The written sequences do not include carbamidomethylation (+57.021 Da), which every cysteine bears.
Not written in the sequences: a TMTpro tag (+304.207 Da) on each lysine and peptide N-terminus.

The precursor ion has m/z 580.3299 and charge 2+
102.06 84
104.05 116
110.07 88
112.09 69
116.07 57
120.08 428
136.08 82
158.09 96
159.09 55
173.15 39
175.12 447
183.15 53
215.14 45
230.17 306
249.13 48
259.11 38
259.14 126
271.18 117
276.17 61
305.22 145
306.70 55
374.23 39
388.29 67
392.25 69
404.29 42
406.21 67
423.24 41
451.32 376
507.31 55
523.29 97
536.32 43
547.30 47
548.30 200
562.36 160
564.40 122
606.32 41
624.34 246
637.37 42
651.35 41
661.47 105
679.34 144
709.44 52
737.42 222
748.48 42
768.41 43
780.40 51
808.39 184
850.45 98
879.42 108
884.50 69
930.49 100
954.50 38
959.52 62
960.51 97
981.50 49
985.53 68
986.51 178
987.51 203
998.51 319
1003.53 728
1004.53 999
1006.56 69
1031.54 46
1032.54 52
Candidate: SMTLFTR (very strong, 99%)
Modified residues: only the fixed ones
Elemental formula: C45[13C]7H87N11[15N]2O14S
Mass error: +5.2 ppm
Matched intensity: 30%
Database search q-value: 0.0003
Protein's organism: Mus musculus
Fragment matches: 104.05 immonium M, 112.09 immonium R-NH3, 120.08 immonium F, 158.09 y1-NH3, 175.12 y1, 259.14 y2-NH3, 276.17 y2, 305.22 tag ion, 392.25 b1, 406.21 y3-NH3, 423.24 y3, 523.29 b2, 536.32 y4, 606.32 b3-H2O, 624.34 b3, 637.37 y5, 737.42 b4, 768.41 y6, 884.50 b5, 985.53 b6

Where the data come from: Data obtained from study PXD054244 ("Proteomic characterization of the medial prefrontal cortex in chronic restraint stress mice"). Biological source: Mus musculus. Medial prefrontal cortex lysed in SDS buffer with protease inhibitors, reduced with DTT, alkylated with iodoacetamide, acetone precipitated, digested, TMT labelled; LC-MS/MS on Orbitrap Fusion Lumos. Experimental condition: material: medial prefrontal cortex. enzyme=trypsin. MS used: Orbitrap Fusion Lumos.